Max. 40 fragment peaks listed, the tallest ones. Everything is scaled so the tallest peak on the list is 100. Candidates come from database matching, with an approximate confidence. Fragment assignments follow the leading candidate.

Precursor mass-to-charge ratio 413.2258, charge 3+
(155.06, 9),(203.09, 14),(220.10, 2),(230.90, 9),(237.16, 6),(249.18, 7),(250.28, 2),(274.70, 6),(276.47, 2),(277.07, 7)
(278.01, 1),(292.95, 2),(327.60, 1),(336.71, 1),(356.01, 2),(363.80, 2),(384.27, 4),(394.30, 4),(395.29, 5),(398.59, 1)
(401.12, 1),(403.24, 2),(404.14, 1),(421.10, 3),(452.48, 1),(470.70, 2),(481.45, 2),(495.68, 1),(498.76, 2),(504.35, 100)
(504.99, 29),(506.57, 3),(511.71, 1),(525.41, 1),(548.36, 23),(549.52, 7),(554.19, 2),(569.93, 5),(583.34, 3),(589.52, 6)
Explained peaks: 504.35 is y9^2+, 203.09 is a2, 230.90 is b2, 569.93 is y10^2+, 583.34 is y5
Best hit: VMPDVLLEHGK
Estimated confidence: 0.90
Alternatives: none close
Chemical formula: C55H92N14O16S
Calculated monoisotopic mass: 1236.6536 Da
Intensity explained: 46%
Bond coverage: 3 of 10
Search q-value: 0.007
Neutral mass: 1236.656 Da

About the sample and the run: Sample conditions: organism: Thraustochytrium sp; strain: ATCC 26185; material: cells; treatment: NaCl 0 g/L. Protease used: trypsin. Fragmentation technique: CID. The fragment scans are low resolution (about ±0.5 m/z).